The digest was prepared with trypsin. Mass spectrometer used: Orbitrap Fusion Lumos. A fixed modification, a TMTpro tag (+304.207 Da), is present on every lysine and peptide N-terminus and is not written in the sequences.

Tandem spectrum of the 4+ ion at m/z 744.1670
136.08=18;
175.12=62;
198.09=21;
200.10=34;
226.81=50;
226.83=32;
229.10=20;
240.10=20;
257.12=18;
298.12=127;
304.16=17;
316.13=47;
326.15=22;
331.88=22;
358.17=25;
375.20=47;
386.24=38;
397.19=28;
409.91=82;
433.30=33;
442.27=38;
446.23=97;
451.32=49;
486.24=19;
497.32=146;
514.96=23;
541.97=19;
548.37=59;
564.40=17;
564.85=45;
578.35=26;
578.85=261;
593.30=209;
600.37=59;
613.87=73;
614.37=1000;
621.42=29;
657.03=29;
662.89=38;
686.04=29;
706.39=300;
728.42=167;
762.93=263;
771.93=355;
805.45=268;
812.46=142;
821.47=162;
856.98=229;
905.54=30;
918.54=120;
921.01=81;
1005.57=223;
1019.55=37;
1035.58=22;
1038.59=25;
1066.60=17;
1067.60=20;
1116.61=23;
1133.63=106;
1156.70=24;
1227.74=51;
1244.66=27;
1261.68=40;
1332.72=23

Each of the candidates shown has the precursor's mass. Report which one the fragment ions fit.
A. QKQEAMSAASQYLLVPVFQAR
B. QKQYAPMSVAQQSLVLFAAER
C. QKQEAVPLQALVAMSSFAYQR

Answer B: QKQYAPMSVAQQSLVLFAAER. Counting the matched b and y ions gives 5 for A, 23 for B and 3 for C.

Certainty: confident
Ion assignments:
136.08 imm Y
175.12 y1
200.10 int(AQ)
229.10 int(PM)
257.12 int(QQ)
298.12 int(PMS-H2O)
304.16 y2
316.13 int(PMS)
358.17 y3-NH3
375.20 y3
446.23 y4
486.24 int(PMSVA)
497.32 b3++
578.85 b4++
593.30 y5
614.37 b5++
662.89 b6++
706.39 y6
728.42 b7++
762.93 b8-H2O++
771.93 b8++
805.45 y7
812.46 b9-H2O++
821.47 b9++
856.98 b10++
918.54 y8
921.01 b11++
1005.57 y9
1019.55 b13-H2O++
1116.61 y10-NH3
1133.63 y10
1156.70 b4
1227.74 b5
1244.66 y11-NH3
1261.68 y11
1332.72 y12